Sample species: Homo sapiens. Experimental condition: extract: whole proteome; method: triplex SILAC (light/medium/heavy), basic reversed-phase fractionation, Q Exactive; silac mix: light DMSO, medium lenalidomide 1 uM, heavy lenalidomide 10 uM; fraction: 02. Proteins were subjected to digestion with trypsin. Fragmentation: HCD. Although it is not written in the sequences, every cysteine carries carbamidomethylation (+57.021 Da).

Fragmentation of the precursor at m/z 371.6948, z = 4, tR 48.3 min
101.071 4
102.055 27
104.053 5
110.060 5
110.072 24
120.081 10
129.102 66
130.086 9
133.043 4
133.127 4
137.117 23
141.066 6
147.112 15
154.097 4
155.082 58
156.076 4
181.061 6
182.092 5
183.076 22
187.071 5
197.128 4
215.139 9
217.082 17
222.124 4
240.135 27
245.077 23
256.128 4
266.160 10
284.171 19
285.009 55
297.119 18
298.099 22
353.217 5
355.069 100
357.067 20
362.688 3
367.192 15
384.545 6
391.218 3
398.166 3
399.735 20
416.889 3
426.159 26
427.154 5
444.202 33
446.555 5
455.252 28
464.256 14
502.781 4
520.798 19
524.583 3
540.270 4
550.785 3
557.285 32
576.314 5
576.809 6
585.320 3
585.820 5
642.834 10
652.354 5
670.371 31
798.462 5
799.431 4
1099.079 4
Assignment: QADEIEKILCHK
Conf.: 0.99
Monoisotopic mass: 1482.7501 Da
Intensity explained: 58%
Bond coverage: 10 of 11
Species: Homo sapiens
Precursor neutral mass: 1482.750 Da
Assignments: 101.071: a1+, 102.055: E immonium, 110.072: H immonium, 129.102: y1-H2O+, 130.086: y1-NH3+, 133.043: C(cam) immonium, 147.112: y1+, 182.092: b2-H2O+, 183.076: b2-NH3+, 187.071: internal AD, 217.082: internal DE-CO, 245.077: internal DE, 266.160: y2-H2O+, 284.171: y2+, 297.119: b3-H2O+, 298.099: internal CH, 367.192: parent-H2O++++, 399.735: y6++, 426.159: b4-H2O+, 444.202: y3+, 446.555: b11+++, 455.252: y7-H2O++, 464.256: y7++, 520.798: y8++, 557.285: y4+, 576.314: y9-H2O++, 576.809: y9-NH3++, 585.320: y9++, 585.820: y9++ M+1, 642.834: y10++, 670.371: y5+, 798.462: y6+